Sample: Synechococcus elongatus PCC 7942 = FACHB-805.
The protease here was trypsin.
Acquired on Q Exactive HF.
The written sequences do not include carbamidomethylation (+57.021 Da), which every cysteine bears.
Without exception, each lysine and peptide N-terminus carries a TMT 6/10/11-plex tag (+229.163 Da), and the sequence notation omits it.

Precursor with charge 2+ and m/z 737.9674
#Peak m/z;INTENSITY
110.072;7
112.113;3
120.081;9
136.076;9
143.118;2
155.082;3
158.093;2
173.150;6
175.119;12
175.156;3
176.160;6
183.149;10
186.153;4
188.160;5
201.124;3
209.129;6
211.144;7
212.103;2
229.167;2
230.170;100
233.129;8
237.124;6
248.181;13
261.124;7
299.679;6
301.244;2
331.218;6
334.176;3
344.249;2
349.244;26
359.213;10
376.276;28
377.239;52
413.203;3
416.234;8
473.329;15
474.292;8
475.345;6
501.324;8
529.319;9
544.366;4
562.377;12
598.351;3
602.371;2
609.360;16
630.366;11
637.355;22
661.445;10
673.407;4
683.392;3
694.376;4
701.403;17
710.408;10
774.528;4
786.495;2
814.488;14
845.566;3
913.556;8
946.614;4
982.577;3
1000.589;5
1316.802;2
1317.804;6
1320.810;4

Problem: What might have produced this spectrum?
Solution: {"EGLTAIVSVK": "99%"}

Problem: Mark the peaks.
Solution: 376.276 -> y1, 475.345 -> y2, 562.377 -> y3, 661.445 -> y4, 774.528 -> y5, 845.566 -> y6, 946.614 -> y7, 359.213 -> b1, 416.234 -> b2, 529.319 -> b3, 630.366 -> b4, 701.403 -> b5, 814.488 -> b6, 913.556 -> b7, 1000.589 -> b8, 544.366 -> y3-H2O, 683.392 -> b5-H2O, 982.577 -> b8-H2O, 331.218 -> a1, 501.324 -> a3, 602.371 -> a4, 673.407 -> a5, 786.495 -> a6, 230.170 -> tag ion

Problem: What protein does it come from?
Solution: DNA gyrase subunit B (SEB0035, Q8GIT7), residues 325 to 334 (other genes whose proteins hold it: 1).

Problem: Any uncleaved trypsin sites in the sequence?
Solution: No, none.